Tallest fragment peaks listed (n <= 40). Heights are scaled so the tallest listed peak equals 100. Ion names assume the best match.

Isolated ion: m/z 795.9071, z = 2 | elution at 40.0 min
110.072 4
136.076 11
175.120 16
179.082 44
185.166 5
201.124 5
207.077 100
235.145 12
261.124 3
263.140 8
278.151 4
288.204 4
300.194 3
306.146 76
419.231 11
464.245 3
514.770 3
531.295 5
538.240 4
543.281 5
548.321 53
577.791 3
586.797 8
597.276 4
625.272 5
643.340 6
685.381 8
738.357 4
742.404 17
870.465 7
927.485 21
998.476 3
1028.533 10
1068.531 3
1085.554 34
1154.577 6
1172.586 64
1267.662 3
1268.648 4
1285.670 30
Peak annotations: 175.120 = y(1), 288.204 = y(2), 548.321 = y(4), 685.381 = y(5), 742.404 = y(6), 870.465 = y(7), 927.485 = y(8), 464.245 = y(8)++, 1028.533 = y(9), 514.770 = y(9)++, 1085.554 = y(10), 543.281 = y(10)++, 1172.586 = y(11), 586.797 = y(11)++, 1285.670 = y(12), 643.340 = y(12)++, 207.077 = b(1), 306.146 = b(2), 419.231 = b(3), 531.295 = y(4)-NH3, 1068.531 = y(10)-NH3, 1154.577 = y(11)-H2O, 577.791 = y(11)-H2O++, 1267.662 = y(12)-H2O, 1268.648 = y(12)-NH3, 179.082 = a(1), 278.151 = a(2), 201.124 = int LS, 261.124 = int PY, 300.194 = int VLS, 110.072 = imm. H, 136.076 = imm. Y
Sequence: [+43.0058]-YVLSGTGQGHPYIR
Est. probability: 0.99
PTMs: carbamylation on the N-terminus
Elemental formula: C71H107N21O21
Precursor error: +2.9 ppm
Explained intensity: 93%
Protein match: Xin actin-binding repeat-containing protein 1 (XIRP1, Q702N8)
Measured neutral mass: 1589.800 Da
Order not shown by the fragments: P11-Y12

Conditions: Derived from Homo sapiens. The peptides come from proteins digested with trypsin. Fragmentation by HCD.